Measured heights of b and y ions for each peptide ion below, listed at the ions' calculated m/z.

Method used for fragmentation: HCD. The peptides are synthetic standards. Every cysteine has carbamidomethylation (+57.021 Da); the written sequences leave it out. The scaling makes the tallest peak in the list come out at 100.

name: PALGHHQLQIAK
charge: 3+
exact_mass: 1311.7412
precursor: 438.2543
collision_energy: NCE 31
ions:
  1031.574: 4  # y9
  982.522: 18  # b9
  854.463: 16  # b8
  837.494: 41  # y7
  741.379: 8  # b7
  700.435: 35  # y6
  613.320: 12  # b6
  608.352: 74  # y11++
  572.833: 36  # y10++
  572.377: 24  # y5
  548.307: 4  # b10++
  516.291: 36  # y9++
  491.764: 100  # b9++
  487.780: 31  # y8++
  476.262: 29  # b5
  459.293: 11  # y4
  427.735: 43  # b8++
  419.251: 30  # y7++
  371.193: 73  # b7++
  339.203: 5  # b4
  331.234: 30  # y3
  307.164: 12  # b6++
  282.181: 5  # b3
  218.150: 70  # y2
  169.097: 58  # b2
  147.113: 65  # y1

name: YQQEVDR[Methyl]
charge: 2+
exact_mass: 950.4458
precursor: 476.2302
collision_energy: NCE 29
ions:
  788.390: 10  # y6
  763.326: 21  # b6
  660.331: 100  # y5
  532.273: 29  # y4
  420.188: 1  # b3
  403.230: 15  # y3
  394.698: 4  # y6++
  304.162: 12  # y2
  292.129: 32  # b2
  189.135: 39  # y1

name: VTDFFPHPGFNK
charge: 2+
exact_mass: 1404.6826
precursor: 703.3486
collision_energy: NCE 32
ions:
  1306.621: 9  # y11
  1259.584: 2  # b11
  1205.574: 28  # y10
  1145.542: 1  # b10
  1090.547: 15  # y9
  943.478: 24  # y8
  844.399: 4  # b7
  796.410: 85  # y7
  699.357: 14  # y6
  653.814: 13  # y11++
  610.287: 3  # b5
  603.291: 5  # y10++
  562.298: 100  # y5
  545.777: 6  # y9++
  472.243: 5  # y8++
  465.246: 5  # y4
  463.219: 10  # b4
  408.224: 3  # y3
  398.709: 9  # y7++
  350.182: 4  # y6++
  316.150: 31  # b3
  261.156: 7  # y2
  201.123: 19  # b2
  147.113: 4  # y1

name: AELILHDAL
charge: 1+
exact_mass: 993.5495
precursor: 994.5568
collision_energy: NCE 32
ions:
  863.462: 26  # b8
  794.477: 6  # y7
  792.425: 50  # b7
  681.393: 6  # y6
  677.398: 24  # b6
  568.309: 36  # y5
  540.339: 15  # b5
  455.225: 100  # y4
  427.255: 62  # b4
  318.166: 2  # y3
  314.171: 99  # b3
  201.087: 28  # b2

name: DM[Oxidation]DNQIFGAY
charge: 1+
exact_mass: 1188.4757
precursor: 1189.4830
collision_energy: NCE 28
ions:
  1008.409: 16  # b9
  937.372: 7  # b8
  880.351: 19  # b7
  733.282: 61  # b6
  620.198: 100  # b5
  492.139: 21  # b4
  457.208: 4  # y4
  378.097: 9  # b3
  263.070: 13  # b2

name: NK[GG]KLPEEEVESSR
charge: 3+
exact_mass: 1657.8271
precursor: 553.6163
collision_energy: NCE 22
ions:
  1082.548: 7  # b8
  1061.475: 7  # y9
  964.422: 8  # y8
  953.505: 7  # b7
  835.379: 24  # y7
  824.462: 9  # b6
  772.899: 24  # y12++
  706.337: 40  # y6
  699.349: 4  # b11++
  655.833: 23  # b10++
  651.830: 74  # y11++
  598.367: 32  # b4
  591.312: 52  # b9++
  587.783: 13  # y10++
  577.294: 78  # y5
  541.777: 82  # b8++
  531.241: 70  # y9++
  485.283: 4  # b3
  478.226: 100  # y4
  477.256: 41  # b7++
  418.193: 7  # y7++
  412.735: 27  # b6++
  357.188: 25  # b2
  353.672: 5  # y6++
  349.183: 34  # y3
  348.214: 7  # b5++
  299.687: 2  # b4++
  289.151: 12  # y5++
  262.151: 7  # y2
  175.119: 3  # y1

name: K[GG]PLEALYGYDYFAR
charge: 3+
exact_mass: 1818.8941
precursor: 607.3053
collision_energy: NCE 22
ions:
  1149.594: 3  # b9
  1054.463: 29  # y8
  986.531: 31  # b8
  929.509: 26  # b7
  891.400: 100  # y7
  834.378: 38  # y6
  766.446: 100  # b6
  714.346: 3  # b11++
  671.315: 71  # y5
  653.362: 40  # b5
  632.814: 11  # b10++
  582.325: 6  # b4
  575.301: 6  # b9++
  556.288: 33  # y4
  527.735: 47  # y8++
  493.769: 13  # b8++
  465.258: 15  # b7++
  453.282: 3  # b3
  446.203: 11  # y7++
  417.693: 13  # y6++
  393.224: 19  # y3
  383.727: 10  # b6++
  340.198: 2  # b2
  327.184: 3  # b5++
  246.156: 7  # y2
  175.119: 3  # y1

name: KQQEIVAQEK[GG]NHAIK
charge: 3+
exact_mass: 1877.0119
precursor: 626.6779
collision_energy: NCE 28
ions:
  1251.680: 3  # y10
  1152.612: 7  # y9
  1081.575: 3  # y8
  1054.553: 2  # b9
  953.516: 4  # y7
  875.466: 26  # y14++
  866.460: 13  # b14++
  824.474: 6  # y6
  811.436: 25  # y13++
  797.452: 4  # b7
  747.407: 11  # y12++
  726.414: 7  # b6
  682.886: 4  # y11++
  627.346: 100  # b5
  626.344: 49  # y10++
  576.810: 12  # y9++
  541.291: 5  # y8++
  514.262: 2  # b4
  477.262: 2  # y7++
  412.741: 5  # y6++
  399.229: 2  # b7++
  385.219: 2  # b3
  257.161: 3  # b2
  147.113: 6  # y1

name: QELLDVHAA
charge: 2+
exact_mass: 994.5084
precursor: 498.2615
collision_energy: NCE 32
ions:
  867.457: 6  # y8
  738.414: 37  # y7
  698.372: 2  # b6
  625.330: 71  # y6
  599.304: 3  # b5
  512.246: 100  # y5
  453.738: 4  # b8++
  418.219: 2  # b7++
  397.219: 54  # y4
  371.193: 11  # b3
  369.711: 4  # y7++
  313.169: 5  # y6++
  298.151: 80  # y3
  258.108: 28  # b2
  161.092: 9  # y2

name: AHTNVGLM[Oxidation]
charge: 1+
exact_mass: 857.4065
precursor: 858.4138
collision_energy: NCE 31
ions:
  693.368: 47  # b7
  650.318: 21  # y6
  580.284: 38  # b6
  549.270: 16  # y5
  523.262: 100  # b5
  435.227: 20  # y4
  424.194: 57  # b4
  336.159: 24  # y3
  310.151: 30  # b3
  279.137: 14  # y2
  209.103: 57  # b2
  166.053: 37  # y1

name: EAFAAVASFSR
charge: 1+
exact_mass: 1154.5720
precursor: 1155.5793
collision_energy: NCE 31
ions:
  1026.537: 64  # y10
  747.367: 19  # b8
  737.394: 13  # y7
  660.335: 27  # b7
  589.298: 64  # b6
  567.289: 16  # y5
  496.251: 11  # y4
  490.230: 100  # b5
  419.193: 34  # b4
  409.219: 19  # y3
  348.155: 17  # b3
  262.151: 13  # y2
  175.119: 71  # y1